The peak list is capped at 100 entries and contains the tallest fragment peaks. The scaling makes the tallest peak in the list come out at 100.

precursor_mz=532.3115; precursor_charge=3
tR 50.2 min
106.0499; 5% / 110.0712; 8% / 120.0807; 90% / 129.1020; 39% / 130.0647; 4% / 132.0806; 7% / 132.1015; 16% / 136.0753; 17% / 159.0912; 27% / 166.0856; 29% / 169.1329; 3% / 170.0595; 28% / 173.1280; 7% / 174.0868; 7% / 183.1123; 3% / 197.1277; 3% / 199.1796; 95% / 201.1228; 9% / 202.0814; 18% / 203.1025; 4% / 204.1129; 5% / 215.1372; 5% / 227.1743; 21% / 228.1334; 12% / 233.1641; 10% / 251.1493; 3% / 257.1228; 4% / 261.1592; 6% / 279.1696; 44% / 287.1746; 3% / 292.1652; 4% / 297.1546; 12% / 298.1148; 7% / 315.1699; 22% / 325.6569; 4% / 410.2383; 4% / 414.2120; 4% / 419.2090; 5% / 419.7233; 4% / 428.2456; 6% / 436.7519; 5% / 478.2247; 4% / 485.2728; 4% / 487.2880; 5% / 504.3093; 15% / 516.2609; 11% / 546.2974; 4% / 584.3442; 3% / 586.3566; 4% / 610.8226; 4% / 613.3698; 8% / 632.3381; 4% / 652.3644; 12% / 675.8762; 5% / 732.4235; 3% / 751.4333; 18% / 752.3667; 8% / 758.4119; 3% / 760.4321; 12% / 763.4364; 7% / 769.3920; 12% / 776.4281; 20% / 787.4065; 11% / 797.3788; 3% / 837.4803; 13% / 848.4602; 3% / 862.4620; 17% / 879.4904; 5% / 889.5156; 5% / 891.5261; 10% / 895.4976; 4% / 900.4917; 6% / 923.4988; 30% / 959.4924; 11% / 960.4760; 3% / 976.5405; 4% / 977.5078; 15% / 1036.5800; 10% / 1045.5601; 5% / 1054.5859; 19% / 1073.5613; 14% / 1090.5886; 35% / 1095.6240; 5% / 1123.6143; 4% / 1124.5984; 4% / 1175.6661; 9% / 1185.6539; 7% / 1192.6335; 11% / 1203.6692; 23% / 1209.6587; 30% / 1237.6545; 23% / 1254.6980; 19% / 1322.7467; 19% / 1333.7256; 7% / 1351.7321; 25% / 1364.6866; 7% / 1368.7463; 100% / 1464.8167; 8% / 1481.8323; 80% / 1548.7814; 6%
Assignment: IINSLYKNKEIFL
Match probability: 99%
Modifications: none | Theoretical neutral mass: 1593.9130 Da | Backbone bonds with an ion: 10 of 12 | Protein: Endoplasmin (Hsp90b1, P08113) | Precursor neutral mass: 1593.913 Da | Stretches of unproven order: N8-E10
Fragment ions: 120.08 immonium F; 132.10 y1; 136.08 immonium Y; 173.13 int SL-CO; 174.09 int NS-CO; 183.11 int SL-H2O; 199.18 a2; 201.12 int SL; 202.08 int NS; 227.17 b2; 228.13 int IN; 261.16 y2-H2O; 279.17 y2; 292.17 int YK; 410.24 b4-H2O; 428.25 b4; 478.22 int NSLY; 485.27 int NKEI; 584.34 y9²⁺; 675.88 y11-H2O²⁺; 763.44 y6; 891.53 y7; 1036.58 y8-H2O; 1054.59 y8; 1185.65 b10-H2O; 1203.67 b10; 1254.70 y10; 1351.73 y11-NH3; 1368.75 y11; 1464.82 y12-NH3; 1481.83 y12

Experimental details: Biological source: Mus musculus. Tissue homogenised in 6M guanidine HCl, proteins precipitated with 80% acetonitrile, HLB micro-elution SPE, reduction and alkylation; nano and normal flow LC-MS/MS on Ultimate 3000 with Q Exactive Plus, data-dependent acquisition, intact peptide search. Recorded for this sample: extract: 80% acetonitrile supernatant, HLB solid phase extraction, reduced and alkylated peptides. No protease was added before measurement.